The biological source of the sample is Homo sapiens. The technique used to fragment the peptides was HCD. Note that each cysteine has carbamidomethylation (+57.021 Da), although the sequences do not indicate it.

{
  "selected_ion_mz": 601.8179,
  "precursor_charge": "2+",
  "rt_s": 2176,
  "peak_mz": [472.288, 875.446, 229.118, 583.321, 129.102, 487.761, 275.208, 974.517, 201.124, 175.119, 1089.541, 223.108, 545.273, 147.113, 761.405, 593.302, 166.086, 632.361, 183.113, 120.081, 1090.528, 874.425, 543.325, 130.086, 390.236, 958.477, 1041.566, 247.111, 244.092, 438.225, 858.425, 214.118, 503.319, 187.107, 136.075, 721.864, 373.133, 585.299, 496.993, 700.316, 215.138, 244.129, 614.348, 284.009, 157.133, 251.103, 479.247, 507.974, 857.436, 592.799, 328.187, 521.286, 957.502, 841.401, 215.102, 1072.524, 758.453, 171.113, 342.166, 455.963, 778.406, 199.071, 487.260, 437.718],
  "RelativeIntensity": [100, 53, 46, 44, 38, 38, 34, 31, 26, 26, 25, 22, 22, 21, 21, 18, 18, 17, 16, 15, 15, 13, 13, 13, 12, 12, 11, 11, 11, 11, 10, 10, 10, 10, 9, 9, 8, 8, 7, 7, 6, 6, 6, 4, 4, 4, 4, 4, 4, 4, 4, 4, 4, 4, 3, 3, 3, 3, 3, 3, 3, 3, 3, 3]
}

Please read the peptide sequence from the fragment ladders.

Converting the precursor at m/z 601.8179 (2+) to neutral mass gives 1201.621 Da.

y ions, from the C-terminus, starting at water plus a proton (19.018):
y1 147.113: +128.095 = K
y2 275.208: +128.095 = K
y3 390.236: +115.028 = D
y4 503.319: +113.083 = L/I
y5 632.361: +129.042 = E
y6 761.405: +129.044 = E
y7 875.446: +114.041 = N
y8 974.517: +99.071 = V
y9 1089.541: +115.024 = D
Taking the last y ion from MH+ leaves 113.09 = L/I

b series, N-terminal residue first, counted from a proton (1.007):
b2 229.118: +228.111 = possibly D + L/I, or E + V, or M + P
b3 328.187: +99.069 = V
b ion 700.316: +372.129 = an open gap

The matched peptide is LDVNEELDKK, calculated mass 1201.619 Da. Telling L from I takes more than these masses.

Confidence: 99%
Ions assigned: y1-H2O = 129.102, y1-NH3 = 130.086, y1 = 147.113, internal-DV-CO = 187.107, a2 = 201.124, internal-VN = 214.118, internal-DV = 215.102, b2 = 229.118, internal-NE = 244.092, internal-DK = 244.129, y2 = 275.208, b3 = 328.187, internal-NEE = 373.133, y3 = 390.236, y7^2 = 438.225, y8-NH3^2 = 479.247, y8^2 = 487.761, y4 = 503.319, y9^2 = 545.273, p-NH3^2 = 593.302, y5-H2O = 614.348, y5 = 632.361, b6 = 700.316, y6 = 761.405, y7-H2O = 857.436, y7-NH3 = 858.425, y7 = 875.446, y8 = 974.517, y9-NH3 = 1072.524, y9 = 1089.541